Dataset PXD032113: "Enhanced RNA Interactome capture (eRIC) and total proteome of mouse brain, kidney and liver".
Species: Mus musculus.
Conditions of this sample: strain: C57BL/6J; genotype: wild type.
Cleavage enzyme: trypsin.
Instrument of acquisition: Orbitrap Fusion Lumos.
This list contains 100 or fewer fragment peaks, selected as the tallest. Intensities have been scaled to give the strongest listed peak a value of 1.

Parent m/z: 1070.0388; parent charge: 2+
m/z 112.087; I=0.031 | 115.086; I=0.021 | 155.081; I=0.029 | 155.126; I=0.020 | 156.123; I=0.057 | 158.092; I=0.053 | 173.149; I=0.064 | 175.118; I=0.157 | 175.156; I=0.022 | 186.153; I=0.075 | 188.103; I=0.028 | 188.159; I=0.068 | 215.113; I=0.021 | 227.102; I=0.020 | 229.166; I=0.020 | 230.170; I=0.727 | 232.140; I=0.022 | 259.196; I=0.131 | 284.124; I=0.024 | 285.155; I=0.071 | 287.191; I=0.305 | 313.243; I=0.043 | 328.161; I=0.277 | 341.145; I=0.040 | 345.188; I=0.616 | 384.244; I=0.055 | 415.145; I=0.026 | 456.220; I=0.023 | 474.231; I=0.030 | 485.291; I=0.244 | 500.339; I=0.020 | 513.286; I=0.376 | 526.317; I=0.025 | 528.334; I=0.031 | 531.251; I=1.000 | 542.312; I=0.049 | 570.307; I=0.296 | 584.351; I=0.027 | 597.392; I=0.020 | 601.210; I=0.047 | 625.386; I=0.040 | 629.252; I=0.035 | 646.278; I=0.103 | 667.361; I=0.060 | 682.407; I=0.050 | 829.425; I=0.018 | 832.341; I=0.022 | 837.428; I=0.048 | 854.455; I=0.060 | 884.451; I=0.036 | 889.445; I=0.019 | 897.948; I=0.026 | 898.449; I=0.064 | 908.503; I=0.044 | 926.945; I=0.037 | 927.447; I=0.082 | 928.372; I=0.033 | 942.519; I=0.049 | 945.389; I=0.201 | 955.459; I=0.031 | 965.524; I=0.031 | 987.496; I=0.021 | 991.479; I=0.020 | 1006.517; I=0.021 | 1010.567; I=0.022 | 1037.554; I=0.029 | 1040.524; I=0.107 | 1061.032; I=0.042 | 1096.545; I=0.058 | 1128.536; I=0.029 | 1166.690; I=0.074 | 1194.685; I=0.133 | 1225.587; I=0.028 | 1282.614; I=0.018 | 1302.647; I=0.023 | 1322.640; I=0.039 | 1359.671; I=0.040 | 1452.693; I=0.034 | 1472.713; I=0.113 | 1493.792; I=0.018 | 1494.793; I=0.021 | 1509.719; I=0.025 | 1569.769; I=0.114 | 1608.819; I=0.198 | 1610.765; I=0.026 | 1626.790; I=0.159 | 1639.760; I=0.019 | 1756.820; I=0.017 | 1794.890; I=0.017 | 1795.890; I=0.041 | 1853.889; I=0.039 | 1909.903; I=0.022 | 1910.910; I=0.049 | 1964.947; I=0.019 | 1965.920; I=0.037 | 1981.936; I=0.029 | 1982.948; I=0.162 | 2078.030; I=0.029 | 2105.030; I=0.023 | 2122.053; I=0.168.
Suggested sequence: [TMT6plex]-GPEGPP[Oxidation]GK[TMT6plex]P[Oxidation]GEDGEP[Oxidation]GR
Probability: 90%
Calculated mass: 2138.0646 Da; Precursor mass error: -0.7 ppm; Share of listed intensity explained: 73%; From protein: Collagen alpha-2(V) chain (Col5a2, Q3U962); Stretches of unproven order: G10-E11
Ions assigned:
ion	m/z
immonium R-NH3	112.087
int GP	155.081
y1-NH3	158.092
y1	175.118
y2-NH3	215.113
int PE	227.102
cleaved tag	230.170
y2	232.140
a1	259.196
int PEG	284.124
b1	287.191
y3-NH3	328.161
y3	345.188
b2	384.244
int P[Oxidation]GED	415.145
y4-H2O	456.220
y4	474.231
a3	485.291
b3	513.286
int P[Oxidation]GK[TMT6plex]	528.334
y5	531.251
a4	542.312
b4	570.307
int P[Oxidation]GEDGE	601.210
int PP[Oxidation]GK[TMT6plex]	625.386
y6-NH3	629.252
y6	646.278
b5	667.361
y8	832.341
b7	837.428
b14++	897.948
y16++	926.945
y9	945.389
precursor-H2O++	1061.032
a8	1166.690
b8	1194.685
y10	1302.647
y11	1359.671
y12	1472.713
b11	1493.792
b11 iso1	1494.793
y13	1569.769
b12	1608.819
y14	1626.790
b14	1794.890
b16	1964.947